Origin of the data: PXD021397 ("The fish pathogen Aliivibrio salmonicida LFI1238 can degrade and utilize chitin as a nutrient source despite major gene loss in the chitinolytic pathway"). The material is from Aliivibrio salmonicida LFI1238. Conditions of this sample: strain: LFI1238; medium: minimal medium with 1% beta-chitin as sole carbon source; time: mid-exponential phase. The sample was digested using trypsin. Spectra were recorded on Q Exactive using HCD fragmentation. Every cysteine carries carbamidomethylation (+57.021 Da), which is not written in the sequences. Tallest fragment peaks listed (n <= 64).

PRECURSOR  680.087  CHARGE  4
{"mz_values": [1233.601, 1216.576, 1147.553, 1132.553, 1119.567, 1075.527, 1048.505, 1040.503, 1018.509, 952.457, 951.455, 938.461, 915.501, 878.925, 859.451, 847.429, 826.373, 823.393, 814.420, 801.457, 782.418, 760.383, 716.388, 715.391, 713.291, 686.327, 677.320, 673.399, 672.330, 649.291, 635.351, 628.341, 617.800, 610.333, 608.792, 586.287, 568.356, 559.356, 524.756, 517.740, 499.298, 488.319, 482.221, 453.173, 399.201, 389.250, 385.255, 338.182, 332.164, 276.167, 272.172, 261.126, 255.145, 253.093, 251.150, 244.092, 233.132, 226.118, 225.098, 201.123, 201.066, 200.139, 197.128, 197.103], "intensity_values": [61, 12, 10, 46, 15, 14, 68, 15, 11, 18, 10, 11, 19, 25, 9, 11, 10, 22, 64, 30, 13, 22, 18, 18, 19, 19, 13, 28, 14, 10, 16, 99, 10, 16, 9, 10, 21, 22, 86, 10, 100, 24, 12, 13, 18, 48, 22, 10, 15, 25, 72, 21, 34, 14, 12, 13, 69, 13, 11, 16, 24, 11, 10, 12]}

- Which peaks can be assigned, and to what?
  y4 (499.298), y5 (628.341), y2 (272.172), a2 (233.132), y6 (814.420), y11 (1233.601), y10 (1132.553), y2-NH3 (255.145), b17 2+ (878.925), y3 (385.255), b2 (261.126), b12 2+ (686.327), b6 (713.291), b18 2+ (952.457), y6-NH3 2+ (399.201), y5-H2O (610.333), internal-IS (201.123), a10 (1119.567), b3 (332.164), y9 (1075.527), internal-HD (253.093), b12-H2O 2+ (677.320), internal-EN (244.092), internal-AEHD (453.173), b11-H2O (1216.576), internal-SH-CO (197.103), b8 2+ (482.221), internal-IH (251.150), internal-SH (225.098), y8 (1018.509), b11 2+ (617.800), b7 (826.373), internal-ISH (338.182), b17 3+ (586.287), b9 2+ (517.740), b2-CH4SO (197.128), b10 (1147.553), b6-CH4SO (649.291), b11-H2O 2+ (608.792)

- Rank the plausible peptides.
  M[Oxidation]IAEHDIHAISHITGGGFWENIPR (99%)

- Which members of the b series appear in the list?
  b2, b3, b6, b7, b8, b9, b10, b11, b12, b17 and b18.

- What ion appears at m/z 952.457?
  What appears at m/z 952.457 is b18 2+, namely the first 18 residues (MIAEHDIHAISHITGGGF), charge 2+.

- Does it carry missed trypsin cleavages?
  No.

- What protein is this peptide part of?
  Phosphoribosylformylglycinamidine cyclo-ligase (purM, B6EJU3), residues 236 to 259.